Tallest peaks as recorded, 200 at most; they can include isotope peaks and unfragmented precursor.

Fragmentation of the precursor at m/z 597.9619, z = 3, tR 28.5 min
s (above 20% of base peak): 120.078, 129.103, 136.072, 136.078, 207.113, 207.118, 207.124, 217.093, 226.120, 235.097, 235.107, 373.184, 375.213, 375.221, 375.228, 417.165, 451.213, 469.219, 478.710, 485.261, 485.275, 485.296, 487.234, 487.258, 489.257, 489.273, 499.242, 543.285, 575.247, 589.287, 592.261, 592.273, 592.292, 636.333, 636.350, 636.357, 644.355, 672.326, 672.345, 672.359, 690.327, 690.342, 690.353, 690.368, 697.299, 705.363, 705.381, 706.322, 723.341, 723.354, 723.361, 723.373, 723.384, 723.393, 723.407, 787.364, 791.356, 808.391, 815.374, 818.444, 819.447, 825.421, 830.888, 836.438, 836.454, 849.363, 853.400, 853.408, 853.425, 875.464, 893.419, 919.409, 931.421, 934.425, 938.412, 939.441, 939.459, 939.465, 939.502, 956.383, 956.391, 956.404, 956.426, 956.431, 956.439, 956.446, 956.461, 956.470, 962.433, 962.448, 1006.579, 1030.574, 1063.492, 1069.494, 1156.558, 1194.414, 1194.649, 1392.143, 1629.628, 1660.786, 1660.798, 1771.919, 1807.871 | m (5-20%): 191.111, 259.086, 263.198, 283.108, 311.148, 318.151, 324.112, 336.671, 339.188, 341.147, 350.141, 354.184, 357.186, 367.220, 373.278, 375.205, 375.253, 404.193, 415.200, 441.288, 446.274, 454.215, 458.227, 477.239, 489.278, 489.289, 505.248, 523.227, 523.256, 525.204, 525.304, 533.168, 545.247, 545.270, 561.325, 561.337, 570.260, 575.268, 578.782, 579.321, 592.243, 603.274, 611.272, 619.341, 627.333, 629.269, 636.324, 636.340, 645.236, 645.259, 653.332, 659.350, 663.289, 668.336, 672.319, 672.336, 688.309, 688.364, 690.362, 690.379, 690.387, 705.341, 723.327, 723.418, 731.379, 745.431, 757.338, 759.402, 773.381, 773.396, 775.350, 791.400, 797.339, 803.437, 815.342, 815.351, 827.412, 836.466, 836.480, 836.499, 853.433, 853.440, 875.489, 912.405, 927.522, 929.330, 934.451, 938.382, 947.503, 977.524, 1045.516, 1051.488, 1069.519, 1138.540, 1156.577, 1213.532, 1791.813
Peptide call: TPKDFTYCISFNKDL
Chance of being right: 99%
Chemical formula: C82H122N18O25S; Calculated mass: 1790.8549 Da; Error: +5.0 ppm; Share of listed intensity explained: 19%; Bonds covered: 10 of 14; Source protein: HLA class II histocompatibility antigen, DM beta chain (HLA-DMB, P28068); Neutral mass: 1790.864 Da
Peak labels: y3 +KDL (375.221) | y4 +N (489.273) | y5 +F (636.333) | y6 +S (723.373) | y7 +I (836.454) | y8 +C (939.459) | b5 (589.287) | b6 +T (690.342) | b7 +Y (853.408) | b8 +C (956.426) | b8++ (478.710) | b9 +I (1069.494) | b10 +S (1156.558) | b10++ (578.782) | b13++ +FNK (773.381) | b14 +D (1660.786) | b14++ (830.888) | y6-H2O (705.363) | y6-NH3 (706.322) | y7-H2O (818.444) | b6-H2O (672.326) | b6-H2O++ (336.671) | b8-H2O (938.412) | b9-H2O (1051.488) | b10-H2O (1138.540) | b10-NH3++ (570.260) | a7 (825.421) | precursor-NH3+++ (592.292) | int SFNK (477.239) | Imm-F (120.078) | Imm-Y (136.078) | y7-H2O iso1 (819.447)

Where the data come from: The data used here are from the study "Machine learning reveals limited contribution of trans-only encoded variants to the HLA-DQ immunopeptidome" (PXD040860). Derived from Homo sapiens. The sample: run type: fraction series; strain: IHW09075; material: HLA-homozygous B lymphoblastoid cells; medium: RPMI with 15% fetal bovine serum and sodium pyruvate; extract: HLA-DQ-bound peptides (SPVL3 antibody affinity eluate); fraction: RP-HPLC fraction 23. Which protease was used? None; the peptides were measured undigested. Instrument: TripleTOF 5600.